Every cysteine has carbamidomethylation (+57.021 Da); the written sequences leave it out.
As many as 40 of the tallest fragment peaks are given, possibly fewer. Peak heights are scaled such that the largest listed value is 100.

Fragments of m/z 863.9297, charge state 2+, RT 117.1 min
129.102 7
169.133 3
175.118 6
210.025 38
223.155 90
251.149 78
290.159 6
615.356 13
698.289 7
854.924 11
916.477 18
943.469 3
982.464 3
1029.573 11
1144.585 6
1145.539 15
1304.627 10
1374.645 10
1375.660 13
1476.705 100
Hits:
1. HITACDISVDAVQAAR (prob. 0.99)
Elemental formula: C71H119N23O25S
Calculated monoisotopic mass: 1725.8468 Da
Matched intensity: 81%
Bond coverage: 8 of 15
From protein: Methyltransferase domain-containing protein (PP_3777, Q88GE7)
Position in protein: 83-98
Order taken from the database: H1-I2, S8-D10, A11-A15
Assignments:
| m/z | ion |
|---|---|
| 1476.705 | y14 |
| 223.155 | a2 |
| 251.149 | b2 |
| 916.477 | y9 |
| 1375.660 | y13 |
| 615.356 | y6 |
| 1029.573 | y10 |
| 854.924 | p-H2O 2+ |
| 1304.627 | y12 |
| 698.289 | b6 |
| 1144.585 | y11 |
| 175.118 | y1 |

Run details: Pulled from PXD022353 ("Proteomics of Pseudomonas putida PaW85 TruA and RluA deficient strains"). The analysed material came from Pseudomonas putida KT2440. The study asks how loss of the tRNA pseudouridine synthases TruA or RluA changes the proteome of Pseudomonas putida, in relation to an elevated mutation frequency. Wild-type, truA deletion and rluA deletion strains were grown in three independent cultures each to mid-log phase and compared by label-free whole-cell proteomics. Experimental condition: strain: PaW85 (KT2440 isogenic); material: whole cells; genotype: rluA deletion; medium: M9 glucose + casamino acids; time: mid-log phase. Protein cleavage by trypsin. Source instrument: LTQ Orbitrap XL.